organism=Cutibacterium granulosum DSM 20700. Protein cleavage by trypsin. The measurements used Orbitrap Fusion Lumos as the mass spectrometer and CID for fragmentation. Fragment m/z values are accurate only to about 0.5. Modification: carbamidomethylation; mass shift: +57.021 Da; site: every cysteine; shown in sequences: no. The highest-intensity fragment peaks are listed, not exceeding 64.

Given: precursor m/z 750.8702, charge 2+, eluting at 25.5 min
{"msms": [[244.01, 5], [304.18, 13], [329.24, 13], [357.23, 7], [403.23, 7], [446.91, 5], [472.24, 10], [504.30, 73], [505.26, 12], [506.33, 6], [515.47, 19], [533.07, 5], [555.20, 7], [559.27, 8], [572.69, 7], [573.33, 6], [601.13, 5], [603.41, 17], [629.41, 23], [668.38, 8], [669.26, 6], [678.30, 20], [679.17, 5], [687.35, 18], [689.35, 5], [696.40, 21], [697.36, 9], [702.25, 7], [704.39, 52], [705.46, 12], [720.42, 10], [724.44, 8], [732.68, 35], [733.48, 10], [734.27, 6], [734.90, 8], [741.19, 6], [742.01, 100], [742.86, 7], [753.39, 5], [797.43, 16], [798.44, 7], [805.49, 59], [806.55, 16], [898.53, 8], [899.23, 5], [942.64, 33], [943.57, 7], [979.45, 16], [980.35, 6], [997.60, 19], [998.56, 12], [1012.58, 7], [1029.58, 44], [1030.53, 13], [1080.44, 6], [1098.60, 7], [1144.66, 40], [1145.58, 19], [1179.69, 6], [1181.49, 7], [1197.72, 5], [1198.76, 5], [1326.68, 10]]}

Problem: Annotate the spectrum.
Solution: 244.01 [b3], 304.18 [y2], 329.24 [a4], 357.23 [b4], 403.23 [y3], 472.24 [b5], 504.30 [y4], 505.26 [y4 13C], 515.47 [y9++], 559.27 [b6], 603.41 [y5], 629.41 [y11++], 668.38 [a7], 678.30 [b7-H2O], 679.17 [b7-H2O 13C], 696.40 [b7], 697.36 [b7 13C], 704.39 [y6], 705.46 [y6 13C], 742.01 [prec-H2O++], 797.43 [b8], 798.44 [b8 13C], 805.49 [y7], 806.55 [y7 13C], 898.53 [b9], 942.64 [y8], 943.57 [y8 13C], 979.45 [b10-H2O], 980.35 [b10-H2O 13C], 997.60 [b10], 998.56 [b10 13C], 1012.58 [y9-NH3], 1029.58 [y9], 1030.53 [y9 13C], 1098.60 [b11], 1144.66 [y10], 1145.58 [y10 13C], 1179.69 [b12-H2O], 1197.72 [b12], 1326.68 [b13]

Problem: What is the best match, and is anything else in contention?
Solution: GADIDSHTTVTVER
How sure: firm, 99%

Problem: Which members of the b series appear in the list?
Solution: b3, b4, b5, b6, b7, b8, b9, b10, b11, b12 and b13.